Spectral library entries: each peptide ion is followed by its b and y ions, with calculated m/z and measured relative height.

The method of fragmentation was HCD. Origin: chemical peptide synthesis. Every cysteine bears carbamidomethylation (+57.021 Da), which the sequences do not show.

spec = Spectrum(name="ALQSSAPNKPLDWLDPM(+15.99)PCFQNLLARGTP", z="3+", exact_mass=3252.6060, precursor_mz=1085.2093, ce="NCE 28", mz=[116.0706, 185.1284, 217.1183, 313.1870, 400.2191, 430.2408, 487.2511, 501.2780, 558.2882, 614.3621, 655.3409, 687.3533, 704.8646, 727.4461, 760.8710, 769.3839, 809.3975, 818.9201, 841.4890, 866.9109, 867.4465, 897.4789, 969.5476, 994.5316, 1107.6157, 1116.6160, 1130.5481, 1222.6426, 1276.6467, 1348.6698, 1373.6995, 1408.7219, 1521.8060, 1617.7876, 1636.8330, 1732.8146], intensity=[16, 13, 5, 19, 7, 21, 4, 28, 9, 24, 4, 57, 7, 11, 4, 3, 76, 4, 18, 6, 7, 6, 16, 3, 4, 15, 3, 24, 9, 8, 100, 5, 10, 21, 56, 5], assignment=["y1", "b2", "y2", "b3", "b4", "y4", "b5", "y5", "b6", "y6", "b7", "y12++", "b13++", "y7", "y13++", "b8", "y14++", "b15++", "y8", "y15++", "b16++", "b9", "y9", "b10", "b11", "y10", "y19++", "b12", "y11", "y23++", "y12", "b13", "b14", "y14", "b15", "y15"])

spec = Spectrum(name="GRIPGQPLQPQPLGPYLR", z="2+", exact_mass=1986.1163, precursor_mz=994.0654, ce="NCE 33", mz=[175.1190, 214.1299, 288.2030, 327.2139, 605.3406, 815.4774, 830.9621, 947.5421, 1040.5887, 1168.6473, 1172.6534, 1378.7842, 1382.7903, 1439.8118, 1660.9170], intensity=[100, 39, 20, 26, 16, 30, 20, 47, 79, 21, 29, 70, 17, 26, 39], assignment=["y1", "b2", "y2", "b3", "y5", "y7", "y15++", "b9", "y9", "y10", "b11", "y12", "b13", "b14", "y15"])

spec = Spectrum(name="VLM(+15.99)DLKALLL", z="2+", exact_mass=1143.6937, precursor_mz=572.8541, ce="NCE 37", mz=[132.1019, 213.1598, 245.1860, 360.1952, 475.2221, 523.3199, 557.4021, 588.3062, 670.4861, 716.4011, 785.5131, 787.4382, 900.5223, 932.5485, 1013.6064], intensity=[100, 95, 79, 24, 51, 7, 32, 35, 15, 13, 20, 88, 47, 25, 5], assignment=["y1", "b2", "y2", "b3", "b4", "y9++", "y5", "b5", "y6", "b6", "y7", "b7", "b8", "y8", "b9"])

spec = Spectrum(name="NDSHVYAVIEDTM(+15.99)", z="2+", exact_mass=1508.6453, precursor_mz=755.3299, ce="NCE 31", mz=[166.0532, 230.0771, 267.1009, 382.1279, 443.7063, 454.1681, 500.2484, 511.1704, 553.2365, 597.2790, 624.2545, 672.8069, 716.2998, 787.3369, 886.4053, 999.4894, 1128.5320, 1243.5590, 1344.6067], intensity=[100, 2, 76, 20, 3, 31, 2, 8, 44, 2, 13, 1, 28, 54, 73, 26, 12, 11, 5], assignment=["y1", "b2", "y2", "y3", "b8++", "b4", "b9++", "y4", "b5", "y10++", "y5", "b12++", "b6", "b7", "b8", "b9", "b10", "b11", "b12"])

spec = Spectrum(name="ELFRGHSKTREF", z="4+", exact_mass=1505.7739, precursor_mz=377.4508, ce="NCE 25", mz=[166.0863, 302.1594, 302.1661, 373.2002, 384.2060, 404.8914, 422.2230, 447.9056, 451.2299, 452.7354, 459.9177, 481.2462, 552.2776, 680.3726, 767.4046], intensity=[13, 1, 1, 100, 8, 3, 36, 37, 2, 4, 9, 3, 7, 2, 3], assignment=["y1", "y7+++", "b5++", "y9+++", "y6++", "b10+++", "y10+++", "b11+++", "y3", "y7++", "y11+++", "y8++", "y4", "y5", "y6"])

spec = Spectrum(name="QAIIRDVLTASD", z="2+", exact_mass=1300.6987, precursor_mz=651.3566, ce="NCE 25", mz=[134.0448, 200.1030, 221.0768, 292.1139, 313.1870, 393.1616, 398.7374, 455.2794, 505.8033, 541.3218, 582.3722, 584.8379, 605.3141, 697.3992, 796.4676, 876.4421, 909.5516, 989.5262, 1010.5993, 1081.6365, 1102.6102, 1173.6473], intensity=[12, 19, 100, 35, 13, 34, 4, 9, 39, 21, 3, 22, 2, 3, 20, 9, 56, 20, 40, 42, 18, 3], assignment=["y1", "b2", "y2", "y3", "b3", "y4", "b7++", "b8++", "b9++", "b10++", "b5", "b11++", "y6", "b6", "b7", "y8", "b8", "y9", "b9", "b10", "y10", "y11"])

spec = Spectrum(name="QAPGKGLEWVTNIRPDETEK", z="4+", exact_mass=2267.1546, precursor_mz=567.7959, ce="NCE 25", mz=[147.1128, 200.1030, 377.2031, 401.5386, 434.5614, 482.2722, 494.2589, 496.5878, 506.2457, 551.2804, 601.8042, 639.0022, 651.3384, 658.0093, 690.3602, 708.0236, 714.0393, 718.3254, 744.3781, 781.4203, 808.8994, 893.9521], intensity=[4, 13, 1, 1, 2, 1, 2, 5, 2, 7, 49, 1, 28, 10, 100, 1, 6, 1, 24, 1, 7, 4], assignment=["y1", "b2", "y3", "y10+++", "y11+++", "b5", "y8++", "y12+++", "y4", "y9++", "y10++", "y16+++", "y11++", "y17+++", "y18+++", "b19+++", "y19+++", "y6", "y12++", "b8", "y13++", "y15++"])

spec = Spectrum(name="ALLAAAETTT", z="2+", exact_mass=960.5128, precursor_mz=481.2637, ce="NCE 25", mz=[120.0655, 185.1284, 221.1132, 298.2125, 322.1609, 369.2496, 440.2867, 451.2035, 511.3239, 522.2406, 593.2777, 640.3665, 664.3148, 777.3989, 842.4618], intensity=[100, 94, 38, 49, 13, 22, 20, 10, 20, 7, 5, 20, 6, 12, 14], assignment=["y1", "b2", "y2", "b3", "y3", "b4", "b5", "y4", "b6", "y5", "y6", "b7", "y7", "y8", "b9"])